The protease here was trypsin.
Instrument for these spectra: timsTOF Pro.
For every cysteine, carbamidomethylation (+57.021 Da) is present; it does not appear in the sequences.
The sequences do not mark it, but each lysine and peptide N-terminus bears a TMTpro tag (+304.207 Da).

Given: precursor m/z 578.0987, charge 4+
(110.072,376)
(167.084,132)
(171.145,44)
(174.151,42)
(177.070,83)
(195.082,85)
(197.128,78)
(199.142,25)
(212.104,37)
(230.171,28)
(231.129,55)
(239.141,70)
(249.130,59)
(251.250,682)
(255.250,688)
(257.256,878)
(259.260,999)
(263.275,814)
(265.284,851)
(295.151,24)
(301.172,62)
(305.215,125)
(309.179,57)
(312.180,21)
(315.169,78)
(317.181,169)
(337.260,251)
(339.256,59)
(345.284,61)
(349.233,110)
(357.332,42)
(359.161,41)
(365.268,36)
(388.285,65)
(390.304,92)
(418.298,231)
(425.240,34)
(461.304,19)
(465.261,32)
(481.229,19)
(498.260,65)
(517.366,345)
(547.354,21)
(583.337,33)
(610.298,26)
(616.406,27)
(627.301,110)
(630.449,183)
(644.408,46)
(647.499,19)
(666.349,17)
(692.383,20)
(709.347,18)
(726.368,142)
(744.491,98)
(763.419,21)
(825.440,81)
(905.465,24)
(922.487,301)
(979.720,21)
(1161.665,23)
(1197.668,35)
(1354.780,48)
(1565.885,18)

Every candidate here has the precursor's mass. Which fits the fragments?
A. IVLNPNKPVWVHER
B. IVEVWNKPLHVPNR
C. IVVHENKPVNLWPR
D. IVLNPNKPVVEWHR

IVLNPNKPVVEWHR, option D.

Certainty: very strong
Explained peaks:
312.180  y2
498.260  y3
627.301  y4
726.368  y5
825.440  y6
922.487  y7
1354.780  y8
1565.885  y10
418.298  b1
517.366  b2
630.449  b3
744.491  b4
295.151  y2-NH3
481.229  y3-NH3
709.347  y5-NH3
905.465  y7-NH3
390.304  a1
425.240  internal PVVE
644.408  internal PNK
110.072  imm(H)
305.215  cleaved tag